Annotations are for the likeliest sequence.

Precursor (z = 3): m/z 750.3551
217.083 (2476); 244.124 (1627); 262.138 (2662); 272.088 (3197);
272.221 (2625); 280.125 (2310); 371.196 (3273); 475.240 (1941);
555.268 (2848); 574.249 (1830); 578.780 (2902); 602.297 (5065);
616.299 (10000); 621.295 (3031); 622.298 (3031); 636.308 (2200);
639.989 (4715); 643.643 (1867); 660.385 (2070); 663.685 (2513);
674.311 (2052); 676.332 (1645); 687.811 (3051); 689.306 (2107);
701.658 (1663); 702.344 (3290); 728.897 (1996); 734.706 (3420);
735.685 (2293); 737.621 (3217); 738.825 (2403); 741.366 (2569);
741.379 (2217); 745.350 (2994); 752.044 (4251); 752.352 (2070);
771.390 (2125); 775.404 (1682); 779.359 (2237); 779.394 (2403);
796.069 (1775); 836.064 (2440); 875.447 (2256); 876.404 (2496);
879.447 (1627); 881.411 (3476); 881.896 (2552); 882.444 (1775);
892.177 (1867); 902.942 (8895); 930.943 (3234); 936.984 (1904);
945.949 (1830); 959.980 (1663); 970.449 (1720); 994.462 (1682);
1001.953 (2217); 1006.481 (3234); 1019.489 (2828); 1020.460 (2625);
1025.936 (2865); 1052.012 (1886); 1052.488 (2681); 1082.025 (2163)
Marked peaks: 262.138 = y2, 875.447 = y8, 1006.481 = y9, 616.299 = y11²⁺, 741.379 = y13²⁺, 902.942 = y15²⁺, 639.989 = y16³⁺, 881.411 = b7, 622.298 = b10²⁺, 687.811 = b11²⁺, 994.462 = b17²⁺, 244.124 = y2-H2O, 779.359 = b13-NH3²⁺
Matches: {"SDEIHWLHPQMTVGEVQDK": 0.90}
PTMs: none | Calculated monoisotopic mass: 2248.0583 Da | Explained intensity: 28% | Cleavages seen: 8 of 18 | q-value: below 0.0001 | Protein: Protein-tyrosine kinase 2-beta (PTK2B, Q14289) | Position in protein: 99-117 | Observed mass: 2248.043 Da | Order taken from the database: S1-E3, H5-W6, P9-Q10, T12-Q17, D18-K19

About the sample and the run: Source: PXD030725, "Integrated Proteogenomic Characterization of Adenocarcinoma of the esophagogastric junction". In terms of species, the sample is from Homo sapiens. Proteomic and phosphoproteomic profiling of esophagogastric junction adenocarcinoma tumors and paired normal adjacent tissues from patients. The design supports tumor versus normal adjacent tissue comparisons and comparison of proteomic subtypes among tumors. Sample conditions: material: esophagogastric junction tissue. The sample was digested using trypsin. The data come from autoflex.